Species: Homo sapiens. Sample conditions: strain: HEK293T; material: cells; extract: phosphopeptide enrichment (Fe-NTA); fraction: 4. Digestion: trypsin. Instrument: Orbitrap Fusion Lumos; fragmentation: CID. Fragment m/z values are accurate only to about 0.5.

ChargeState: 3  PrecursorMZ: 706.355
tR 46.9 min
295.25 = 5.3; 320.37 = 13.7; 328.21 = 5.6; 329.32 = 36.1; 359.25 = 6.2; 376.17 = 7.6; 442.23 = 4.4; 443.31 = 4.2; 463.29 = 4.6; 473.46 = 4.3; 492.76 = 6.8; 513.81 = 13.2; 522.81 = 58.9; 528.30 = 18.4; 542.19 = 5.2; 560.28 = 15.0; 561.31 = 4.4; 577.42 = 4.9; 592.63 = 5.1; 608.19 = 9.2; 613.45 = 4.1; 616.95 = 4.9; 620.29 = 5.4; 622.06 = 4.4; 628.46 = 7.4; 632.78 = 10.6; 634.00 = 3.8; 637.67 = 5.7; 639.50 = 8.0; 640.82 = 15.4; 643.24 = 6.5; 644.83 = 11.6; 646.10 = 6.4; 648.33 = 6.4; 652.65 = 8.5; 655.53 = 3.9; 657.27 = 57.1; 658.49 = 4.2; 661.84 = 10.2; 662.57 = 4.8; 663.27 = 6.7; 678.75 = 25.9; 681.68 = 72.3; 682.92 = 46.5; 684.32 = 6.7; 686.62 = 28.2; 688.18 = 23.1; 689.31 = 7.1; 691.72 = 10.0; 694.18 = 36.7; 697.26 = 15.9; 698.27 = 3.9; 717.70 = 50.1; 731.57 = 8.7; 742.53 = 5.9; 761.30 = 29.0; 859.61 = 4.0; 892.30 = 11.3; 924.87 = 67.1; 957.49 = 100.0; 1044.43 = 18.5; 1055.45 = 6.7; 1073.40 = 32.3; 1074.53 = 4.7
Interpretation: (+229.16)-VS(+79.97)PPAPGSAPETPEDK(+229.16) 0.85 / something else 0.15
Calculated monoisotopic mass: 2116.0495 Da | Explained intensity: 25% | Bond coverage: 5 of 15 | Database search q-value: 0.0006 | Taxon: Homo sapiens | Order taken from the database: S2-A5, P6-A9, P10-P13, E14-D15
What each peak is:
m/z 329.32: b(1)
m/z 376.17: y(1)
m/z 522.81: y(7)++
m/z 528.30: b(9)-H2O++
m/z 620.29: y(3)
m/z 663.27: b(5)-H3PO4
m/z 678.75: y(11)++
m/z 691.72: b(12)-H2O++
m/z 761.30: b(5)
m/z 1044.43: y(7)
m/z 1055.45: b(9)-H2O
m/z 1073.40: b(9)
m/z 1074.53: b(9) iso1